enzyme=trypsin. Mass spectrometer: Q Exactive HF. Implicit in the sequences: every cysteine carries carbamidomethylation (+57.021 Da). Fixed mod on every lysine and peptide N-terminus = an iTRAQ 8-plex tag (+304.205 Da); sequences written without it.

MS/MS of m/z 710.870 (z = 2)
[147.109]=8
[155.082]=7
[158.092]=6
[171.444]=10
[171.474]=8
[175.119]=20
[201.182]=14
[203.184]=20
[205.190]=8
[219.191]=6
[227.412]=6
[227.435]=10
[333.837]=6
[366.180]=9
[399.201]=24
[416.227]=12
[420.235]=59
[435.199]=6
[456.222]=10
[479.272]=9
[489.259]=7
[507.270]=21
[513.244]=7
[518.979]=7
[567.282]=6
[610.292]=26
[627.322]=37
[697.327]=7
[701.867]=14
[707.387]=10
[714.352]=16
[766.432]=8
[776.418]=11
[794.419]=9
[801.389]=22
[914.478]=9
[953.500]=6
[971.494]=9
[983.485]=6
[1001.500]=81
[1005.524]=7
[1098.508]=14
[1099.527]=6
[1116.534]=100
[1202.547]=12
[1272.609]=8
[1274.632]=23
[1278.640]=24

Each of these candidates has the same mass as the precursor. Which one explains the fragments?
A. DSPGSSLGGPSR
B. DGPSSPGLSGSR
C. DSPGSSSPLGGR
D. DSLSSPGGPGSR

D, DSLSSPGGPGSR. Totals of matched b and y ions: 7 for A, 3 for B, 5 for C and 12 for D.

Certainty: 99%
Explained peaks: 155.082 -> int PG; 158.092 -> y1-NH3; 175.119 -> y1; 366.180 -> int PGGPG; 399.201 -> y4-NH3; 416.227 -> y4; 420.235 -> b1; 456.222 -> y5-NH3; 479.272 -> a2; 489.259 -> b2-H2O; 507.270 -> b2; 513.244 -> y6-NH3; 610.292 -> y7-NH3; 627.322 -> y7; 697.327 -> y8-NH3; 701.867 -> prec-H2O^2; 707.387 -> b4; 714.352 -> y8; 776.418 -> b5-H2O; 794.419 -> b5; 801.389 -> y9; 914.478 -> y10; 983.485 -> y11-H2O; 1001.500 -> y11; 1005.524 -> b8